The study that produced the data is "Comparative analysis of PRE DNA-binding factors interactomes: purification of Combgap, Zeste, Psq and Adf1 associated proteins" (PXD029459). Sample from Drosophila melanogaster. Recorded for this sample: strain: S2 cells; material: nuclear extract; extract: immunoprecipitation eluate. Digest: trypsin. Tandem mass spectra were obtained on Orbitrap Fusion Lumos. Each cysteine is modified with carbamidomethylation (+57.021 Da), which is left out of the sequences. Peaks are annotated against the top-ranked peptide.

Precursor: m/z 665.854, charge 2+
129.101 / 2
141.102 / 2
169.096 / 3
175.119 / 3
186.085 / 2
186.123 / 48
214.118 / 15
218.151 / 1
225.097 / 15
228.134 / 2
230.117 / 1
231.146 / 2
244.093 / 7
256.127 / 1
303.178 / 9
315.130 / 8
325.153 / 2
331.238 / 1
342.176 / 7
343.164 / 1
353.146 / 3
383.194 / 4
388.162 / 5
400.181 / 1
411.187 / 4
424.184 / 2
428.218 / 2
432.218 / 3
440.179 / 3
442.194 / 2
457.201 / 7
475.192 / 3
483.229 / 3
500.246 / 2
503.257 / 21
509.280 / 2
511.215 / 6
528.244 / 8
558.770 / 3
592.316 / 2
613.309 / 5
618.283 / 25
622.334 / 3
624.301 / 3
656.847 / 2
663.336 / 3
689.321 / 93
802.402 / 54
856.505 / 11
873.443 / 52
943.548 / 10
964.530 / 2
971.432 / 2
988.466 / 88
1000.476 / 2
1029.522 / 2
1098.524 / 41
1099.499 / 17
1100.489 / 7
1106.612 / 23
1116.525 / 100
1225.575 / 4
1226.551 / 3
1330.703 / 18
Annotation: 218.151 = y2 | 331.238 = y3 | 856.505 = y8 | 943.548 = y9 | 1106.612 = y10 | 622.334 = y11 2+ | 225.097 = b2 | 388.162 = b3 | 475.192 = b4 | 343.164 = b6 2+ | 1000.476 = b9 | 129.101 = y1-H2O | 656.847 = precursor-H2O 2+ | 1330.703 = precursor
Best hit: SHYSPLVSEIAK
Match confidence: 90%
Runners-up: -
Formula: C60H95N15O19
Monoisotopic mass: 1329.6929 Da
Cleavages seen: 7 of 11
Protein match: Probable elongation factor 1-delta (eEF1delta, Q9VL18)
Residues: 34-45
Apparently also in the isolation window: NVQDAIADAEQR (2+, m/z 665.32): 175.119 = y1 | 214.118 = b2 | 303.178 = y2 | 342.176 = b3 | 432.218 = y3 | 457.201 = b4 | 503.257 = y4 | 528.244 = b5 | 618.283 = y5 | 689.321 = y6 | 802.402 = y7 | 873.443 = y8 | 988.466 = y9 | 1116.525 = y10